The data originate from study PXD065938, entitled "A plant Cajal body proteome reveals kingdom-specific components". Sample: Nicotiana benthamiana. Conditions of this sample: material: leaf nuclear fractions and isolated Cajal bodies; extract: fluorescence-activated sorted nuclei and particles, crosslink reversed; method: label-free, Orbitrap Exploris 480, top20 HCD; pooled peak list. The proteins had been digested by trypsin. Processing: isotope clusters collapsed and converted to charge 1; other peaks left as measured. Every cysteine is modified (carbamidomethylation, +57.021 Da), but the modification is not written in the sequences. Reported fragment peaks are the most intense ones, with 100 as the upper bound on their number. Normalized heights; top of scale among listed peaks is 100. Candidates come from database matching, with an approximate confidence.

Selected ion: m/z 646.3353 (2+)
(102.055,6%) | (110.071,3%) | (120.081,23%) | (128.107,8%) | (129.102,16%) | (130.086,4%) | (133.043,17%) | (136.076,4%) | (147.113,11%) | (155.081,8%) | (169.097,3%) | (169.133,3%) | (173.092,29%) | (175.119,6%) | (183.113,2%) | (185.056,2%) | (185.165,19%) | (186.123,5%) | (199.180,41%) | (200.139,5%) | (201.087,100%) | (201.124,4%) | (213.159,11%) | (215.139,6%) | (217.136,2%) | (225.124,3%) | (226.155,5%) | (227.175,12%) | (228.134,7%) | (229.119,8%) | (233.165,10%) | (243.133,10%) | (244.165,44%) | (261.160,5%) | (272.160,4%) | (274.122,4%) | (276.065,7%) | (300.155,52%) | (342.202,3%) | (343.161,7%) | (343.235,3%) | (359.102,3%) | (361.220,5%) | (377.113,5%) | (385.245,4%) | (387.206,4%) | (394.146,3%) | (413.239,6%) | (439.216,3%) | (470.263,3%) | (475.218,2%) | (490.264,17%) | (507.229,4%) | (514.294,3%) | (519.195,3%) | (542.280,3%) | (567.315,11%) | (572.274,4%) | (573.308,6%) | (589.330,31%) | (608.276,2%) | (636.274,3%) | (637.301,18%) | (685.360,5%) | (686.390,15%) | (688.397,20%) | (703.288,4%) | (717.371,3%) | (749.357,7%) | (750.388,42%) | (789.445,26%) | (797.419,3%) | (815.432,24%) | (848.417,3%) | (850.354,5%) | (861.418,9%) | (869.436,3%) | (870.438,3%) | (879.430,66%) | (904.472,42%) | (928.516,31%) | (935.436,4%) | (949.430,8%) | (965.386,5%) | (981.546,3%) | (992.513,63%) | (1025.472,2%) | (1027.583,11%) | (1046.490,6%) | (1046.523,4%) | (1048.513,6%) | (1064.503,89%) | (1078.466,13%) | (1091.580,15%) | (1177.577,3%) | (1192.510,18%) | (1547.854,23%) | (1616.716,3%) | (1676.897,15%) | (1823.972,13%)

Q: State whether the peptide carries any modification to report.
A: Yes, it is modified: oxidation on M7 and oxidation on M8.

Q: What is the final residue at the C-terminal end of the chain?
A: K (lysine).

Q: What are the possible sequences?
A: {"AEVLELM(+15.99)M(+15.99)VPK": 0.99}

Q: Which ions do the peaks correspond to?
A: 201.087 [b2] | 879.430 [y7] | 992.513 [y8] | 300.155 [b3] | 244.165 [y2] | 750.388 [y6] | 928.516 [y8-CH4SO] | 173.092 [a2] | 815.432 [y7-CH4SO] | 637.301 [y5] | 490.264 [y4] | 129.102 [y1-H2O] | 686.390 [y6-CH4SO] | 1091.580 [y9] | 147.113 [y1] | 1027.583 [y9-CH4SO] | 861.418 [y7-H2O] | 949.430 [b8] | 102.055 [immonium E] | 413.239 [b4] | 1048.513 [b9] | 573.308 [y5-CH4SO] | 226.155 [y2-H2O] | 272.160 [a3] | 130.086 [y1-NH3] | 385.245 [a4] | 507.229 [int LM(+15.99)M(+15.99)V] | 342.202 [int EVL] | 343.235 [y3] | 394.146 [int M(+15.99)M(+15.99)V] | 542.280 [b5]

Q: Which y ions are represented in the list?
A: y1, y2, y3, y4, y5, y6, y7, y8 and y9.

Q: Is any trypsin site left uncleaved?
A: Zero missed sites.

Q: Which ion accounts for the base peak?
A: m/z 201.087 = b2; the first 2 residues (AE), charge 1+.